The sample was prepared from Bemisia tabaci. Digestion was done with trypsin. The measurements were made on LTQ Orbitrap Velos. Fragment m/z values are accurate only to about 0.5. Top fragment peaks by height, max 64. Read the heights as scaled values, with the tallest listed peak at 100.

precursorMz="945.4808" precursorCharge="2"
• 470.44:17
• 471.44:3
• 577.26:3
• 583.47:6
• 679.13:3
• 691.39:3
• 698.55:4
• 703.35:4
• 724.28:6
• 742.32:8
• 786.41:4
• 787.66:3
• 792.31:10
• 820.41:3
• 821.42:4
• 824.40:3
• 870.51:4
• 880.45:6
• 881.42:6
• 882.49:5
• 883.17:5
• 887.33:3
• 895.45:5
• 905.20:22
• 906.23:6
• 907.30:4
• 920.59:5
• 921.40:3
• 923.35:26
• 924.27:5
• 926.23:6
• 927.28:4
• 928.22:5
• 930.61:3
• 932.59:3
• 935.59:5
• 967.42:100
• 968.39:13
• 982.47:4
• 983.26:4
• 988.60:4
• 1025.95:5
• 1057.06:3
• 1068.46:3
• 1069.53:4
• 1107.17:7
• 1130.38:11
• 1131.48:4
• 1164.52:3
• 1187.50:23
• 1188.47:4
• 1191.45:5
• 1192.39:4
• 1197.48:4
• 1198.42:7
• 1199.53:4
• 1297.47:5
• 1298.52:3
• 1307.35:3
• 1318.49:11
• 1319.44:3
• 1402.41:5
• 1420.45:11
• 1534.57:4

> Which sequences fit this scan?
ELLSEMGYPGDDIPIIK
Match probability: 99%

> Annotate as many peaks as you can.
| m/z | ion |
|---|---|
| 470.44 | y4 |
| 583.47 | y5 +I |
| 870.51 | y8 +GDD |
| 967.42 | y9 +P |
| 1130.38 | y10 +Y |
| 1187.50 | y11 +G |
| 1318.49 | y12 +M |
| 724.28 | y13^2 +E |
| 1534.57 | y14 +S |
| 703.35 | b6 |
| 923.35 | b8 +GY |
| 1307.35 | b12 |
| 1420.45 | b13 +I |
| 742.32 | b7-H2O |
| 905.20 | b8-H2O |
| 1402.41 | b13-H2O |
| 471.44 | y4+i |
| 906.23 | b8-H2O+i |
| 924.27 | b8+i |
| 968.39 | y9+i |
| 1131.48 | y10+i |
| 1188.47 | y11+i |
| 1319.44 | y12+i |

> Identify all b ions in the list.
b6, b8, b12 and b13.